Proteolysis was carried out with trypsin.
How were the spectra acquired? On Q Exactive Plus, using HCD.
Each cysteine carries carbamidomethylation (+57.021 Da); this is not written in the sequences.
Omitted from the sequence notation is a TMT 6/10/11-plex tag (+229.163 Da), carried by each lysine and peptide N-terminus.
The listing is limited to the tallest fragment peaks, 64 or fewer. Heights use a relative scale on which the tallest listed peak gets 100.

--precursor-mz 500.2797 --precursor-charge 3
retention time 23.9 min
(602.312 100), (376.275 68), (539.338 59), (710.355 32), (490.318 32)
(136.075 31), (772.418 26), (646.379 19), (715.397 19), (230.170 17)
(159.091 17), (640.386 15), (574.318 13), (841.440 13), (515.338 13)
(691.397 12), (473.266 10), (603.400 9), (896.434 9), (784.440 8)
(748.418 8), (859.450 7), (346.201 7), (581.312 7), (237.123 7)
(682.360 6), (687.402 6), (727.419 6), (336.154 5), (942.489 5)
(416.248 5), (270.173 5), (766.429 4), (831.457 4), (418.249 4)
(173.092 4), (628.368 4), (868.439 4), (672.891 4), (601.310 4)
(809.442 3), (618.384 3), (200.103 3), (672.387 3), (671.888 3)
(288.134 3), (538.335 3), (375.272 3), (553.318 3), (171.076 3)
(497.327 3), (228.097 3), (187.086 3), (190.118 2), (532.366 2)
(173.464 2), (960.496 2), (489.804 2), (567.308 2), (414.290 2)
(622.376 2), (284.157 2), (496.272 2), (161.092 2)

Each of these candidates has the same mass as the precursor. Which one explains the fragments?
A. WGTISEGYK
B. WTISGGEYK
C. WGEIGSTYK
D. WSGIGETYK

The peptide is WGEIGSTYK (C). Matched b and y ion counts: 8 for A, 6 for B, 13 for C and 7 for D.

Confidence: 99%
Peak annotations:
m/z 136.075: Y immonium
m/z 159.091: W immonium
m/z 230.170: tag ion
m/z 270.173: y2^2
m/z 376.275: y1
m/z 416.248: b1
m/z 473.266: b2
m/z 539.338: y2
m/z 574.318: a3
m/z 602.312: b3
m/z 622.376: y3-18
m/z 640.386: y3
m/z 687.402: a4
m/z 715.397: b4
m/z 727.419: y4
m/z 766.429: y5-18
m/z 772.418: b5
m/z 784.440: y5
m/z 831.457: a6
m/z 841.440: b6-18
m/z 859.450: b6
m/z 942.489: b7-18
m/z 960.496: b7